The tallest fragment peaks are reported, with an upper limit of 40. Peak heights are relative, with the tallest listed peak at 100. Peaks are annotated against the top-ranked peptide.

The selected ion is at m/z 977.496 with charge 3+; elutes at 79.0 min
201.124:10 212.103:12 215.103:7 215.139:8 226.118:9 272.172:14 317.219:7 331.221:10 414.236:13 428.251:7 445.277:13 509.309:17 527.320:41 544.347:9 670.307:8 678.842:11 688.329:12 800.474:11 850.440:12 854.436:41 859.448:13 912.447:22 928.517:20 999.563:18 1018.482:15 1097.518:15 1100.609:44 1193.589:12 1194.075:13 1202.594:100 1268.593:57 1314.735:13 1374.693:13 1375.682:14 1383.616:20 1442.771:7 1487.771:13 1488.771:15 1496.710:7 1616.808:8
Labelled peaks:
  331.221 y2 +RR
  912.447 y15++
  1018.482 y17++ +PD
  1097.518 y19++ +GT
  1202.594 y21++ +PI
  215.103 b2 +VD
  414.236 b4 +AK
  527.320 b5 +L
  1193.589 y21-H2O++
  1194.075 y21-NH3++
  509.309 b5-H2O
  428.251 int DAKL
Suggested sequence: VDAKLPIGTPDYMAPEVLTVMNEDRR, 0.90
Modified residues: none
Elemental formula: C127H208N34O41S2
Monoisotopic mass: 2929.4678 Da
Share of listed intensity explained: 38%
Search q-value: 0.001
Organism: Mus musculus
Observed mass: 2929.466 Da
Residues the ladder does not order: V1-D2, A3-K4, P6-I7, G8-T9, P10-D11, Y12-D24
Looks chimeric with: SLEDALNRTSSVTLQTITAQNAAVQAVK (3+), giving b2 201.124, y3 317.219, y4 445.277, y5 544.347, y9 928.517, y10 999.563, y11 1100.609, y13 1314.735, b13 1374.693, b14 1487.771

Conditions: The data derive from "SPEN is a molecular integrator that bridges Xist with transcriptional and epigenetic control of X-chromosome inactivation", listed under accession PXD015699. Organism(s): Mus musculus. Experimental condition: material: nuclear extract; extract: GFP-trap immunoprecipitate. The digestion used trypsin. Instrument: Q Exactive HF-X (fragmentation by HCD).